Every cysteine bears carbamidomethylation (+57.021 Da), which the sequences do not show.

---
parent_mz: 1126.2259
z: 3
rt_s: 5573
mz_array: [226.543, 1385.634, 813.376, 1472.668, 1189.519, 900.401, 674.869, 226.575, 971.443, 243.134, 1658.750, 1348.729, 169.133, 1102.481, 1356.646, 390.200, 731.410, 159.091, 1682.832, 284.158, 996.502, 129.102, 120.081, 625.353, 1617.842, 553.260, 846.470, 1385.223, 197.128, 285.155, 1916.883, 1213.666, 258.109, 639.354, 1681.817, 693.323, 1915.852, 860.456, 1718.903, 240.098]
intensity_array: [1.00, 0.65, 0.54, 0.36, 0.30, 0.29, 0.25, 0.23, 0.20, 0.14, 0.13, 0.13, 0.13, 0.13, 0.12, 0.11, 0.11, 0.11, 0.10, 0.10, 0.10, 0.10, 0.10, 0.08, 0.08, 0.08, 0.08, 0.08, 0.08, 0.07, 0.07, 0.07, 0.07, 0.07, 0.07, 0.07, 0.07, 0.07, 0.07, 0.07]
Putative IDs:
1. KKM[Oxidation]IDTLFNGLAIEQWSPVSMASPYYNEK 99%
Modified residues: oxidation on M3 | Monoisotopic mass: 3375.6519 Da | Bond coverage: 15 of 28 | From protein: ABC-type dipeptide transport system, periplasmic component (Ferpe_1837, H9UEE5) | Precursor neutral mass: 3375.656 Da
Assignments:
y3 +NEK	390.200
y4 +Y	553.260
y6 +PY	813.376
y7 +S	900.401
y8 +A	971.443
y9 +M	1102.481
y10 +S	1189.519
y12 +PV	1385.634
y12^2	693.323
y13 +S	1472.668
y14 +W	1658.750
y16 +EQ	1915.852
b2^2 +KK	129.102
b7	846.470
b11^2	639.354
b12 +A	1348.729
b12^2	674.869
b13^2 +I	731.410
b15 +EQ	1718.903
b17^2 +WS	996.502
int(PV-CO)	169.133
int(PV)	197.128
int(EQ-H2O)	240.098
int(IE)	243.134
int(EQ)	258.109
int(SPV)	284.158
int(NGL)	285.155
imm F	120.081
imm W	159.091

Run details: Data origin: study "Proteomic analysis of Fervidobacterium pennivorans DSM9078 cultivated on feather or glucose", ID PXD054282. Biological source: Fervidobacterium pennivorans DSM 9078. The sample: strain: DSM 9078; genome: CP003260. Protein digestion was performed with trypsin. The mass spectrometer was Orbitrap Exploris 480.